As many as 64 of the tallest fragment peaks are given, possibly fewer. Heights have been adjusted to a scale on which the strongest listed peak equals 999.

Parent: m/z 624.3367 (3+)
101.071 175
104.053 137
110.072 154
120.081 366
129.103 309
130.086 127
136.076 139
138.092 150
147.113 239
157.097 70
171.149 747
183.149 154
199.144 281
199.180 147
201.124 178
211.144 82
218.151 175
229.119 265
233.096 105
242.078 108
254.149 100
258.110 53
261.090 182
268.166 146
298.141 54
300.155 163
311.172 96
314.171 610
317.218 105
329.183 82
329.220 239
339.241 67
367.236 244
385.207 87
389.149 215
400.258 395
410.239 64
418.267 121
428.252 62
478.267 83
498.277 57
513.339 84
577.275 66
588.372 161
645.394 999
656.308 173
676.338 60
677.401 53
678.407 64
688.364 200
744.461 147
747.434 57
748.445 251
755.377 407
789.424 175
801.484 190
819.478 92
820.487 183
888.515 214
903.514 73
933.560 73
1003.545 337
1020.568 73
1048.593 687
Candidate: MEQPIGVIDSGVGGLTVAK
Confidence: confident, 99%
Also possible: none found
Error: +0.7 ppm | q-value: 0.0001 | Measured neutral mass: 1869.988 Da | Order not shown by the fragments: M1-E2, P4-G6, G14-L15
Interpreted peaks:
101.071 → immonium Q
104.053 → immonium M
129.103 → y1-H2O
130.086 → y1-NH3
147.113 → y1
201.124 → y2-NH3
218.151 → y2
233.096 → a2
261.090 → b2
268.166 → internal-PIG
317.218 → y3
329.183 → internal-GGLT
367.236 → internal-PIGV
385.207 → internal-GVID
389.149 → b3
400.258 → y4-H2O
418.267 → y4
513.339 → y5-H2O
588.372 → y6
645.394 → y7
656.308 → b6
744.461 → y8
755.377 → b7
801.484 → y9
888.515 → y10
1003.545 → y11

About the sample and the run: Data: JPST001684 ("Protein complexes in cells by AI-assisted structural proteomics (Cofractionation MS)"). Organism(s): Bacillus subtilis subsp. subtilis str. 168. The sample: strain: 168. Enzyme: trypsin. Recorded on Q Exactive.